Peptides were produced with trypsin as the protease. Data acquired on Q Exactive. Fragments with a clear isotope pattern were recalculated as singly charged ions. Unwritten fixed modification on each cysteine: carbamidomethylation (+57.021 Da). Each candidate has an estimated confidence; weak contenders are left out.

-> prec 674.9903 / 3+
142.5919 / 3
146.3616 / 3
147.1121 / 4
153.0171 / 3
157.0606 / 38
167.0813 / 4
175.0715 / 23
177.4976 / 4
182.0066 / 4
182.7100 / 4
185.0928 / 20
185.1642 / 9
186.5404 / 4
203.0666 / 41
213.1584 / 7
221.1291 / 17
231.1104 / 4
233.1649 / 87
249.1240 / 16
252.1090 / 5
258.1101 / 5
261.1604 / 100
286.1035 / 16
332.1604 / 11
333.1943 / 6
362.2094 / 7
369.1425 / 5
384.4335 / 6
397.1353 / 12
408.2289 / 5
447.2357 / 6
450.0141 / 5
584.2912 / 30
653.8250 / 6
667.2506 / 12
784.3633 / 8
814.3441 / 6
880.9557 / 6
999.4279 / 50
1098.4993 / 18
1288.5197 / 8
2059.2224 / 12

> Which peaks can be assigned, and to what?
147.1121 is y1, 333.1943 is y2, 447.2357 is y3, 584.2912 is y4, 814.3441 is y6, 999.4279 is y8, 1098.4993 is y9, 203.0666 is b2, 286.1035 is b3-H2O, 175.0715 is a2, 362.2094 is internal TFL, 408.2289 is internal FLF

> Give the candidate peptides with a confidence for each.
1. SDTTFLFLVGQDDHNWK - firm, 99%

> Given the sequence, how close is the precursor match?
+0.4 ppm, based on a calculated m/z of 674.9900.